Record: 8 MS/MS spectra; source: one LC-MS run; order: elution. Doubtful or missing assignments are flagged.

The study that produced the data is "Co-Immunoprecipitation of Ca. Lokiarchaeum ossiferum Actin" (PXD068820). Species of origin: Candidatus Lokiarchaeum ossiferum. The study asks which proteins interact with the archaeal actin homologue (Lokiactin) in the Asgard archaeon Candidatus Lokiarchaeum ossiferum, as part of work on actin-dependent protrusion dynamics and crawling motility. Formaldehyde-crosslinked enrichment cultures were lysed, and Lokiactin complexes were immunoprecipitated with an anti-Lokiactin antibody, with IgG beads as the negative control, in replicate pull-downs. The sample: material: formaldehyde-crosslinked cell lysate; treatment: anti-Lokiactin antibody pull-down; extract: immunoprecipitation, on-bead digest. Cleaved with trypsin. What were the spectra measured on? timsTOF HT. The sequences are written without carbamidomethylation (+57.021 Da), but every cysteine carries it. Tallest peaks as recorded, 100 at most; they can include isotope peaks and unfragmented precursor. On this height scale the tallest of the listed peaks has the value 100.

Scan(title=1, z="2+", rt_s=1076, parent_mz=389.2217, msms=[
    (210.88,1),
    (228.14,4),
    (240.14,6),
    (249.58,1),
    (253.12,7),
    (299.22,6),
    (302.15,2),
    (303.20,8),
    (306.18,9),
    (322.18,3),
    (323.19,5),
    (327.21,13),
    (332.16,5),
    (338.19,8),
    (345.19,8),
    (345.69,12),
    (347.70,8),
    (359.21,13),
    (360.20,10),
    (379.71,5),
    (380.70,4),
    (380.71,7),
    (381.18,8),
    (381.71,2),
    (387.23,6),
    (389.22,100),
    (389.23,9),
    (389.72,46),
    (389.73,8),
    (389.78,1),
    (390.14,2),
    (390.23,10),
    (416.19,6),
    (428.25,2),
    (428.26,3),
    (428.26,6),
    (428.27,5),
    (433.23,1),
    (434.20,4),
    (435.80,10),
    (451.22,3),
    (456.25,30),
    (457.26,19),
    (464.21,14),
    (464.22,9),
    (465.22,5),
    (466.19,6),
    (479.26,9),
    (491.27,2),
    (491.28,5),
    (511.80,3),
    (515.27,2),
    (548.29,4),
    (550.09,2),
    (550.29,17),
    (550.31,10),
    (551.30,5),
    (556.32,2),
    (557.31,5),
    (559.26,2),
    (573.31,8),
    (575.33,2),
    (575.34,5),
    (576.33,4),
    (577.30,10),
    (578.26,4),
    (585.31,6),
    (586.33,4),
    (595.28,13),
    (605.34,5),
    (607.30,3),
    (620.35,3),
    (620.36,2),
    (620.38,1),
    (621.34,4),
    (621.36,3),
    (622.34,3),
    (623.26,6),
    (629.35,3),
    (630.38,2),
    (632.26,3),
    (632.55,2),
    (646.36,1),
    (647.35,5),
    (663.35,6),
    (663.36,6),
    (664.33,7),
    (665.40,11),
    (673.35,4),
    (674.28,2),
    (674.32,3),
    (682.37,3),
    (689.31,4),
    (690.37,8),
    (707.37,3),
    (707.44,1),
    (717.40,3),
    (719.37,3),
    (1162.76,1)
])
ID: unassigned

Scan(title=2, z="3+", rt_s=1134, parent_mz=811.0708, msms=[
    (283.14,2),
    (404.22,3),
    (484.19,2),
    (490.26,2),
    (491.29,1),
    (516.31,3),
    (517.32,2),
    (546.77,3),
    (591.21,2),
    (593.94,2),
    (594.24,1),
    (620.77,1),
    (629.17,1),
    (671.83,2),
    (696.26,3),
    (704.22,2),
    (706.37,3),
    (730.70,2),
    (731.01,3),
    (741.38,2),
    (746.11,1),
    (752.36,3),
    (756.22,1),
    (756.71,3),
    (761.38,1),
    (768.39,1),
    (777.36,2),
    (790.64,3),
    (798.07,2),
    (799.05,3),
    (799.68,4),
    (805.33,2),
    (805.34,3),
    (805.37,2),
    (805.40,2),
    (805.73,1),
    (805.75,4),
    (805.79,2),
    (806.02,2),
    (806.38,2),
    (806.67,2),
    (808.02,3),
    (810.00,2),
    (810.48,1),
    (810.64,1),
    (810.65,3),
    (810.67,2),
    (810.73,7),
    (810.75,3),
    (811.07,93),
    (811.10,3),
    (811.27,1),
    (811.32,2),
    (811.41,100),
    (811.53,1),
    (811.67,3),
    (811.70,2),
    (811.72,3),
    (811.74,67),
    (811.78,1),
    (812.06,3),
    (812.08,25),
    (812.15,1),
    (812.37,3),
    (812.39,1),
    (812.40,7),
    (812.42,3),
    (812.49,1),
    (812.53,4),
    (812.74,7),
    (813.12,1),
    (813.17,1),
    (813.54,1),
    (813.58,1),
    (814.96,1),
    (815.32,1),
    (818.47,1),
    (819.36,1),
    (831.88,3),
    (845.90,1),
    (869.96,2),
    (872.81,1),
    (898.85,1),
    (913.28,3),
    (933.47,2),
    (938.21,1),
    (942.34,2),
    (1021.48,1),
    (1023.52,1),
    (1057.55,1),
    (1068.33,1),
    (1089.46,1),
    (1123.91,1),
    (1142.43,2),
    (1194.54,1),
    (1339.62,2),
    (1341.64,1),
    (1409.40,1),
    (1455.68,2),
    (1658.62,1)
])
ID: unassigned

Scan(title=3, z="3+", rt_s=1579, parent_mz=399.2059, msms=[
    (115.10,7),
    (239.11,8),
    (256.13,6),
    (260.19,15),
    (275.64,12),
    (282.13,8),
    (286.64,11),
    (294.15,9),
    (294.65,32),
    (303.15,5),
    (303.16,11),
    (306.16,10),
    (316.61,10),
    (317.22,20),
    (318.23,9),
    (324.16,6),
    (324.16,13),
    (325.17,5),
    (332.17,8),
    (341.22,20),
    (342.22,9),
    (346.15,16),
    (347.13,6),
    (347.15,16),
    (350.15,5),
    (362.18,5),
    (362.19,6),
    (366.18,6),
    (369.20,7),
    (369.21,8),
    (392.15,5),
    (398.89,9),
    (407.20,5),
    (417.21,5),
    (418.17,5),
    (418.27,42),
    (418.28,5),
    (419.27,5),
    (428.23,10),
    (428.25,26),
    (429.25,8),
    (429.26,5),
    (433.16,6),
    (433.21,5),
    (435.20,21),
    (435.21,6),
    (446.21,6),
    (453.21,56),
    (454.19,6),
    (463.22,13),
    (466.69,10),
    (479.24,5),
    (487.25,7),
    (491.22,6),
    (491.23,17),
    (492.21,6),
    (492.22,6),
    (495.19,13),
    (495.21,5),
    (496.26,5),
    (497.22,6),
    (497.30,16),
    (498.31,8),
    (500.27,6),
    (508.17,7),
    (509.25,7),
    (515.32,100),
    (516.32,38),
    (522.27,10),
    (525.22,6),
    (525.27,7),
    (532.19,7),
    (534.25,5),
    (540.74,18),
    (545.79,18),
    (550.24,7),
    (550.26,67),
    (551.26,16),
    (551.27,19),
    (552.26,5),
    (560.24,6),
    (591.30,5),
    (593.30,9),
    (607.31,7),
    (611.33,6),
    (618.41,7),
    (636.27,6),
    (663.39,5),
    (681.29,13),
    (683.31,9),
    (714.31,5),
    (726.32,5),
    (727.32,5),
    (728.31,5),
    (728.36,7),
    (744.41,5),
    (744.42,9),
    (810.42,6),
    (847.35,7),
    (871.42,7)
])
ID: unknown

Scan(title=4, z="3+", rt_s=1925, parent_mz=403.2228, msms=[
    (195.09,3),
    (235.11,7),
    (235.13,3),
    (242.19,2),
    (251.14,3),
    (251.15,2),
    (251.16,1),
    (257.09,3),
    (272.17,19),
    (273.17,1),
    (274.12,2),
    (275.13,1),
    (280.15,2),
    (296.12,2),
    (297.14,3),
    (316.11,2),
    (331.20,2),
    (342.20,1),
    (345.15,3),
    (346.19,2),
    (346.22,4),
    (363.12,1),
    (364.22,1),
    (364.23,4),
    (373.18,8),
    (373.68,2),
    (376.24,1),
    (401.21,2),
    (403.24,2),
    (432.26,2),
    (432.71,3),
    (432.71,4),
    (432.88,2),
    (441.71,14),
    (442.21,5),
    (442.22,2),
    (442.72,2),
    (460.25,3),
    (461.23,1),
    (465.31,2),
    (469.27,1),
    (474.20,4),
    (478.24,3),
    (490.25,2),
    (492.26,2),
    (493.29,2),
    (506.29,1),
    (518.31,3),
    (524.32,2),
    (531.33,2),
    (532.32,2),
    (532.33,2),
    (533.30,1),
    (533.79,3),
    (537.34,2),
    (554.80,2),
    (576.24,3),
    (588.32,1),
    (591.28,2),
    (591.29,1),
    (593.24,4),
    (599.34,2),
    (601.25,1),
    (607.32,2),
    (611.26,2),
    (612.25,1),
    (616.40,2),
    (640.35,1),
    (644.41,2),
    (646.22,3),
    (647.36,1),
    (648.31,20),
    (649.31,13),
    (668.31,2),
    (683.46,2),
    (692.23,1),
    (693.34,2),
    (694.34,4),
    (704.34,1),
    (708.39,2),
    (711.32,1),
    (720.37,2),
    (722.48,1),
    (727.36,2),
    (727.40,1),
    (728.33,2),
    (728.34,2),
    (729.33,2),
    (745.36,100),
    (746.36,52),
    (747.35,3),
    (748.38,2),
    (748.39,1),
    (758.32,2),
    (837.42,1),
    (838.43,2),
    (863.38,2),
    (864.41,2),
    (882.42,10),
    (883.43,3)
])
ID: no confident match

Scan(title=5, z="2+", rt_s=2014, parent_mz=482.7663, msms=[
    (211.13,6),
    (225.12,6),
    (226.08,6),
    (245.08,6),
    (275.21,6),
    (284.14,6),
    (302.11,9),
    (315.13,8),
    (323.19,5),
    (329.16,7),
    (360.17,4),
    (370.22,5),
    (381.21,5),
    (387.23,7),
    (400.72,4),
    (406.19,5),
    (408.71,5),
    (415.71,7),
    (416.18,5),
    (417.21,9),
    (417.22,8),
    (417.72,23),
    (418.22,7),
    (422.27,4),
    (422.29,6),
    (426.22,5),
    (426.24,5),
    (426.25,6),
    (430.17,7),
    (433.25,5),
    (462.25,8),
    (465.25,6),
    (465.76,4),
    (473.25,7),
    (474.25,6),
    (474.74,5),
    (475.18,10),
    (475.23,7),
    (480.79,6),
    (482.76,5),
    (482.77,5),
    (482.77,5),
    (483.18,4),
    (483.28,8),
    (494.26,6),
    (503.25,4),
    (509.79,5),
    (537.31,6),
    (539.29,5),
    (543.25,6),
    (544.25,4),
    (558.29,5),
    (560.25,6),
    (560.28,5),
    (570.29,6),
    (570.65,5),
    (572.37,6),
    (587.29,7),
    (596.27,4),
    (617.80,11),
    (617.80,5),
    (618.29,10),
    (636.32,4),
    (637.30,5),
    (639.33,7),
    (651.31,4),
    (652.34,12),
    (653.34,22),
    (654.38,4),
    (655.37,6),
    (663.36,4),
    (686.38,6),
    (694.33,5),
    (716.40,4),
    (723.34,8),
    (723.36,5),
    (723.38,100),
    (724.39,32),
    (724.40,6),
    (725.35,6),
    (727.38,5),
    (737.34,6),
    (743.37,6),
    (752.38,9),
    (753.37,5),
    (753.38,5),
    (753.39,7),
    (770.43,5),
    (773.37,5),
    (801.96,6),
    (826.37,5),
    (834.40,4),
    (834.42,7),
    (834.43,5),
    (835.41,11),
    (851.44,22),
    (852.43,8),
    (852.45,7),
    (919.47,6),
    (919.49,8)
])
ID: LQWDFKK, moderate
Matched peaks: b(2)-NH3 225.12, y(2) 275.21, y(6)-H2O^2 417.22, y(6)-NH3^2 417.72, y(3) 422.27, y(6)^2 426.22, int. QWD 430.17, parent^2 482.77, y(4) 537.31, b(4) 543.25, b(4) iso1 544.25, y(5) 723.38, y(5) iso1 724.39, y(6)-NH3 834.42, y(6) 851.44, y(6) iso1 852.45

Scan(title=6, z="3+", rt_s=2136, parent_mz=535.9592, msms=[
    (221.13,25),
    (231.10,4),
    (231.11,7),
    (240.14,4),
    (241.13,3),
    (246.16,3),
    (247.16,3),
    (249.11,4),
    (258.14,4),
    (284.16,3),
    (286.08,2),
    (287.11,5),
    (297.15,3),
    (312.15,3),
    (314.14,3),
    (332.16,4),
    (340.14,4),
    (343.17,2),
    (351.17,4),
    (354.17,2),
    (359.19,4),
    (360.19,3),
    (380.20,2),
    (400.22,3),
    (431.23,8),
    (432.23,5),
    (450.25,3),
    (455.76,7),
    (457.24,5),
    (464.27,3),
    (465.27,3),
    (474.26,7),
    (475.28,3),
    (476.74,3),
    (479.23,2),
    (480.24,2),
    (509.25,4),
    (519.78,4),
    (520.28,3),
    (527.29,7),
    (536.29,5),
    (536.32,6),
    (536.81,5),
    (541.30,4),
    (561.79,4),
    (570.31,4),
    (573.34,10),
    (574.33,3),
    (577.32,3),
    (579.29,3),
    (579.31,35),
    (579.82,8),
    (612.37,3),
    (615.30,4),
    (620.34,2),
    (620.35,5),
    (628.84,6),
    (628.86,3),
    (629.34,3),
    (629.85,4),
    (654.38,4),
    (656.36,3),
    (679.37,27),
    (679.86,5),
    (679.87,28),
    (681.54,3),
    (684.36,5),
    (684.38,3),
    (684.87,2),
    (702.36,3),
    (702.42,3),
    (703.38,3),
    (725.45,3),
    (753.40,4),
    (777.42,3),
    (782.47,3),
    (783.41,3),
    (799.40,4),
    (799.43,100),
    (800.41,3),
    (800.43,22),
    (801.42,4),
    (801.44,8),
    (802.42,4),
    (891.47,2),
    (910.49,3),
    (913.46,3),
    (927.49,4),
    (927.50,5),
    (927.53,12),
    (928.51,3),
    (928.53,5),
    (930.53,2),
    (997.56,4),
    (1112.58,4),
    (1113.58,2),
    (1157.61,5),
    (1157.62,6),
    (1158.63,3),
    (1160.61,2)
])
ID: unidentified

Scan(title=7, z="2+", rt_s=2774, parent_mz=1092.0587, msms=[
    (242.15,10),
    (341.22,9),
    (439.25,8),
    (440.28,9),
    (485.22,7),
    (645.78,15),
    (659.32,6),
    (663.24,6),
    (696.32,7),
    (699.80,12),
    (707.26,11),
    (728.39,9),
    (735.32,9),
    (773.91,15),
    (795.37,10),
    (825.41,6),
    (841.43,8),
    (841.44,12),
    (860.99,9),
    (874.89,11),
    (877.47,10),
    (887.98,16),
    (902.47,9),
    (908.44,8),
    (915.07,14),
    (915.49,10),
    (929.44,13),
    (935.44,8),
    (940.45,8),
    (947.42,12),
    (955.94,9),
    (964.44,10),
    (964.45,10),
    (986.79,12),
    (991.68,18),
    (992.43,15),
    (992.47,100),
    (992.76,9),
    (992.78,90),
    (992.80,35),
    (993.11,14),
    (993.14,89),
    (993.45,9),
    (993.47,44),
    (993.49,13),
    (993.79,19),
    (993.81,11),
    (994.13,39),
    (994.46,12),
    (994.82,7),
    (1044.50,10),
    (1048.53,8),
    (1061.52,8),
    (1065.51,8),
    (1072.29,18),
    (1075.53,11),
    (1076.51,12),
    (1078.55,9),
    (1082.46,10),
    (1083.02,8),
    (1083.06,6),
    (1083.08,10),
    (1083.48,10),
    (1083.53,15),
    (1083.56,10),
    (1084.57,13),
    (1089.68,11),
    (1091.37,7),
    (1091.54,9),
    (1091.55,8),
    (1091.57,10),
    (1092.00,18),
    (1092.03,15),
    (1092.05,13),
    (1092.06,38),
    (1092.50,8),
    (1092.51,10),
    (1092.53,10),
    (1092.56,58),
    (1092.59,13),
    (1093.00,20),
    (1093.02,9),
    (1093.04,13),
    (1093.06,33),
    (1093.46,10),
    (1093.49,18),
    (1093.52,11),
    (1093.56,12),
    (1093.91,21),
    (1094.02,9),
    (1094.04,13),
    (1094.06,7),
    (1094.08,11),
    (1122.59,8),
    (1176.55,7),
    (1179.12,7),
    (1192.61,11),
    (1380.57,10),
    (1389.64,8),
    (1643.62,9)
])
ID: QLVVTGENGYTIITTTEESK, low
Matched peaks: b(2) 242.15, b(3) 341.22, b(4) 440.28, y(7) 795.37, b(8) 841.44, y(8) 908.44, b(10)-NH3 1044.50, b(10) 1061.52, parent-H2O^2 1083.06, parent-NH3^2 1083.53, parent^2 1092.05, y(10) 1122.59

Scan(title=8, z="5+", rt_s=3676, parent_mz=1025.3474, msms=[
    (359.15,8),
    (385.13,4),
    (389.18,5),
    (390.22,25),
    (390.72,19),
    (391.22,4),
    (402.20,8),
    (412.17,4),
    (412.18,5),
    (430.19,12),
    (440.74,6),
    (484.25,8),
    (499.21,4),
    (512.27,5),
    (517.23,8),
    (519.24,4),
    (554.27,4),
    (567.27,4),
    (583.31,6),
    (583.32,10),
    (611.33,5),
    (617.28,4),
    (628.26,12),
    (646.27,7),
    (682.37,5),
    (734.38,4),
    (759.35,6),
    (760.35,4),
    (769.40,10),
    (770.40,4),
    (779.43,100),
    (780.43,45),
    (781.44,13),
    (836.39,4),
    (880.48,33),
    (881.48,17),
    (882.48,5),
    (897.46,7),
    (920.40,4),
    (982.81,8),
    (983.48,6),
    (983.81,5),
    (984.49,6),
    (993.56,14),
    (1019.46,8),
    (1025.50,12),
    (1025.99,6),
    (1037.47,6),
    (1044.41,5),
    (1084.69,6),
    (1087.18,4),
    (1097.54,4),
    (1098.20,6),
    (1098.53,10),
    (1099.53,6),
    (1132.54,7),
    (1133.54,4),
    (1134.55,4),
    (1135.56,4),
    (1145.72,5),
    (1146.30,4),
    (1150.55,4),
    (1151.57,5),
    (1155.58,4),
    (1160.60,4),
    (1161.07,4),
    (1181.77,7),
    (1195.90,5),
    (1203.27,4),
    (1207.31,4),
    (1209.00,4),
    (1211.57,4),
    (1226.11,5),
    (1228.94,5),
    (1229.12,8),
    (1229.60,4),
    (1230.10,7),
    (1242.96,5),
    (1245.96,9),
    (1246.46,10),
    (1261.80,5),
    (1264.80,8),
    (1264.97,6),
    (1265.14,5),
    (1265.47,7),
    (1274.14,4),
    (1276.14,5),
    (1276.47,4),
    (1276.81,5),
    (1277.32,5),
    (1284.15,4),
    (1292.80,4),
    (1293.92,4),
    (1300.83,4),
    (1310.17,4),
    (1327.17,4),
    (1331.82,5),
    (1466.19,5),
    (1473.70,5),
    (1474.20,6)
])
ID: no reliable match